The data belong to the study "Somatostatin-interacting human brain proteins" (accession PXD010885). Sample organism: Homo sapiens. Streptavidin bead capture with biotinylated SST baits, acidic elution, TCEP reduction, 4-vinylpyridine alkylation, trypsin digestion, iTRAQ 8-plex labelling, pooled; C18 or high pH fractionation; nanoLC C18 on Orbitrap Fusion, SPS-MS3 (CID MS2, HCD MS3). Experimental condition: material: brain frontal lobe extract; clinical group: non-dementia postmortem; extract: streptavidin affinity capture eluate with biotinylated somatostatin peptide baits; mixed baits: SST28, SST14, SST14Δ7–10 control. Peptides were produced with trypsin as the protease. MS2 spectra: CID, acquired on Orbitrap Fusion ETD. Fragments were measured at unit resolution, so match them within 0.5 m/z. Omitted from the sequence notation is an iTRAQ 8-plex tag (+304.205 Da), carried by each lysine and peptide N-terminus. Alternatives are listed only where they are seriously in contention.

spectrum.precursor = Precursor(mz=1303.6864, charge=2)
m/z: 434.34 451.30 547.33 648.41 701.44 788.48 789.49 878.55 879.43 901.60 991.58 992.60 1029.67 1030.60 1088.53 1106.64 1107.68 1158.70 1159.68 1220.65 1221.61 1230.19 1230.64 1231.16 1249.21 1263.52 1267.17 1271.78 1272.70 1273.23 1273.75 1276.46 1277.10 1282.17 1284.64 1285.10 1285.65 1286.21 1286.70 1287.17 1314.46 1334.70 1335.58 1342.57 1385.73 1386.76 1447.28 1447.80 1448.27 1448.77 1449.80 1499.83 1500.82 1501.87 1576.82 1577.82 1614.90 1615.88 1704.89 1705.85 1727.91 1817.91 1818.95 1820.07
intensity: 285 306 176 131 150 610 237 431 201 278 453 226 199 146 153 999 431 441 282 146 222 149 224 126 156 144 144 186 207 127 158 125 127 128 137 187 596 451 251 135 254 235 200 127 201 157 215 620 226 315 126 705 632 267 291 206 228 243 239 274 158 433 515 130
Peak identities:
- y1+ +K, 451.30
- y3+ +SY, 701.44
- y4+ +S, 788.48
- y5+ +I, 901.60
- y6+ +Q, 1029.67
- y7+ +E, 1158.70
- y8+ +I, 1271.78
- y9+ +N, 1385.73
- y10+ +N, 1499.83
- y11+ +D, 1614.90
- y12+ +I, 1727.91
- b2+ +EL, 547.33
- b3+ +T, 648.41
- b5+ +TE, 878.55
- b6+ +I, 991.58
- b7+ +D, 1106.64
- b8+ +N, 1220.65
- b9+ +N, 1334.70
- b10+ +I, 1447.80
- b11+ +E, 1576.82
- b12+ +Q, 1704.89
- b13+ +I, 1817.91
- b7-H2O+, 1088.53
- b1+ or y1-NH3+, 434.34
- y4+ M+1, 789.49
- b5+ M+1, 879.43
- b6+ M+1, 992.60
- y6+ M+1, 1030.60
- b7+ M+1, 1107.68
- y7+ M+1, 1159.68
- b9+ M+1, 1335.58
- y9+ M+1, 1386.76
- y10+ M+1, 1500.82
- b11+ M+1, 1577.82
- y11+ M+1, 1615.88
- b12+ M+1, 1705.85
- b13+ M+1, 1818.95
Top hit: ELTTEIDNNIEQISSYK at M+1 (possible, 50%); ELTTEIDN[Deamidated]NIEQISSYK (unlikely, 20%); ELTTEIDNN[Deamidated]IEQISSYK (unlikely, 10%); ELTTEIDNNIEQ[Deamidated]ISSYK (unlikely, 5%)
Protein: Keratin, type I cytoskeletal 10 (KRT10, P13645); Residues: 346-362; Taxon: Homo sapiens